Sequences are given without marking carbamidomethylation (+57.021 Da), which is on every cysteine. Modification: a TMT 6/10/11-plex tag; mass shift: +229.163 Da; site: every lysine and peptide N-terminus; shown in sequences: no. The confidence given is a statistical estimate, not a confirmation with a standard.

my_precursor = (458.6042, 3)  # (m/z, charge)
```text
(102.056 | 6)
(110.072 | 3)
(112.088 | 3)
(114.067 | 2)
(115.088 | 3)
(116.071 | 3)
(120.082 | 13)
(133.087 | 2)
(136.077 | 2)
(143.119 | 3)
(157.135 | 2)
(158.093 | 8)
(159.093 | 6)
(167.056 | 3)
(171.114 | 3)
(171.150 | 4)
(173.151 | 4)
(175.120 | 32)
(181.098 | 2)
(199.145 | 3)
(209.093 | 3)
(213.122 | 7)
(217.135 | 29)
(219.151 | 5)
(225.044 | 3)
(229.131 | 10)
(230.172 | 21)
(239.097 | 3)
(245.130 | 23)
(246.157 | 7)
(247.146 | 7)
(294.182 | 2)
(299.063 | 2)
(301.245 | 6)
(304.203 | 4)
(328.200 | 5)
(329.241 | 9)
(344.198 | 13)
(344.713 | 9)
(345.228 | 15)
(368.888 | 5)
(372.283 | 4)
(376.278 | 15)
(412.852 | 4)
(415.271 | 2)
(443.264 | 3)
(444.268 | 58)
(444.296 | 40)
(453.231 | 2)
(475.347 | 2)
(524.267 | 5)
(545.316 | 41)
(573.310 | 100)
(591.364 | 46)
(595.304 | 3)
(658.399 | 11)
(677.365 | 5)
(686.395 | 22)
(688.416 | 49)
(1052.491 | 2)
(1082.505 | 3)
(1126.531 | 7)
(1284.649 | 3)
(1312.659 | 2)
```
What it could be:
1) VDEIPFVVAR (almost certain)
Modifications: only the fixed ones
Chemical formula: C61[13C]4H105N14[15N]O17
Monoisotopic mass: 1372.7917 Da
Matched intensity: 83%
Backbone bonds with an ion: 9 of 9
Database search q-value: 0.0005
Protein: Aconitate hydratase (acnA, Q0K8F1)
Taxon: Cupriavidus necator
Observed mass: 1372.791 Da
Peak assignments:
y1: 175.12
y2: 246.16
y3: 345.23
y4: 444.30
y5: 591.36
y6: 688.42
y6 2+: 344.71
b1: 329.24
b2: 444.27
b3: 573.31
b4: 686.40
y1-NH3: 158.09
y2-NH3: 229.13
y3-NH3: 328.20
a1: 301.25
a3: 545.32
a4: 658.40
VA-CO internal: 143.12
VA internal: 171.11
VV-CO internal: 171.15
VV internal: 199.15
PF-CO internal: 217.14
FV-CO internal: 219.15
PF internal: 245.13
FV internal: 247.15
PFV internal: 344.20
PFVV internal: 443.26
imm. E: 102.06
imm. R-NH3: 112.09
imm. F: 120.08
tag ion: 230.17

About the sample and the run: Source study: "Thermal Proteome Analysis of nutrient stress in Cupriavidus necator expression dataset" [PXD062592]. The sample derives from Cupriavidus necator H16. The sample: strain: H16; material: cells. The proteins had been digested by trypsin. The instrument used was Q Exactive. Processing: isotope clusters collapsed and converted to charge 1; other peaks left as measured.